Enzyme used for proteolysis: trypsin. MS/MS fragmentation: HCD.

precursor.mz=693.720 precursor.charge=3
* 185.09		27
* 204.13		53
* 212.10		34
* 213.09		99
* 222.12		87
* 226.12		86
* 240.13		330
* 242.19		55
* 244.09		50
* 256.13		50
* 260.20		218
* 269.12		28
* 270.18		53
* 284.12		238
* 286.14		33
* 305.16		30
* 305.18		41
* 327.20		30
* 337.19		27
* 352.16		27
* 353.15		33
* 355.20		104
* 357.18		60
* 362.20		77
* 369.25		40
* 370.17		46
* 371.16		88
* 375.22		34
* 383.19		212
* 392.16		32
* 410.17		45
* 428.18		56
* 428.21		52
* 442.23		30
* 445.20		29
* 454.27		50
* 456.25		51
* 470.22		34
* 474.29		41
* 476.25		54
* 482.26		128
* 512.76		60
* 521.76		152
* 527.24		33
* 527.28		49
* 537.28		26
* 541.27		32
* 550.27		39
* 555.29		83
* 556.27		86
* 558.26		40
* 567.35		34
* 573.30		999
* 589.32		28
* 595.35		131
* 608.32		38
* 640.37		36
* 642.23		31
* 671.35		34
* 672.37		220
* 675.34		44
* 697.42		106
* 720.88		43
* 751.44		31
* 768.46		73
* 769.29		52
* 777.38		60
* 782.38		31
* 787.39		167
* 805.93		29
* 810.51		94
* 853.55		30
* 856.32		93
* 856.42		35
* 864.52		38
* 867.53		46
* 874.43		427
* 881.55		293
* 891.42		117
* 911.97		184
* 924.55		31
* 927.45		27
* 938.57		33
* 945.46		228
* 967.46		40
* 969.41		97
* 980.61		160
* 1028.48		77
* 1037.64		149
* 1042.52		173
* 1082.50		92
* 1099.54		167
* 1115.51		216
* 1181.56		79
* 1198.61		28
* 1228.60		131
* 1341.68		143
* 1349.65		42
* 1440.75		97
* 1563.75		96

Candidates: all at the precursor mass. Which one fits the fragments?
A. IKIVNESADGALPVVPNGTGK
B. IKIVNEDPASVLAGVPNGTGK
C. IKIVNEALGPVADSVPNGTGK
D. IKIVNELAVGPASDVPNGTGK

IKIVNELAVGPASDVPNGTGK (D). Matching the b and y ions to the spectrum gives 8 for A, 9 for B, 14 for C and 20 for D.

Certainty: confident, 99%
Explained peaks: 204.13: y2; 212.10: internal-PN; 226.12: internal-GPA; 242.19: b2; 244.09: internal-NE; 256.13: internal-PAS; 269.12: internal-PNG; 305.18: y3; 327.20: internal-IVN; 357.18: internal-NEL; 362.20: y4; 370.17: internal-PNGT; 371.16: internal-PASD; 428.21: internal-NELA; 456.25: internal-IVNE; 476.25: y5; 512.76: y11-H2O++; 521.76: y11++; 541.27: y12-H2O++; 550.27: y12++; 555.29: y6-H2O; 556.27: y6-NH3; 573.30: y6; 672.37: y7; 697.42: b6; 787.39: y8; 810.51: b7; 853.55: a8; 856.42: y9-H2O; 864.52: b8-NH3; 874.43: y9; 881.55: b8; 927.45: y10-H2O; 945.46: y10; 980.61: b9; 1037.64: b10; 1042.52: y11; 1099.54: y12; 1198.61: y13
Probable second peptide in the scan: EKPDAVVLISHNGMDVDIK (3+), giving 260.20: y2; 355.20: b3; 375.22: y3; 470.22: b4; 474.29: y4; 589.32: y5; 777.38: y7; 891.42: y8; 1028.48: y9; 1115.51: y10; 1228.60: y11; 1341.68: y12; 1440.75: y13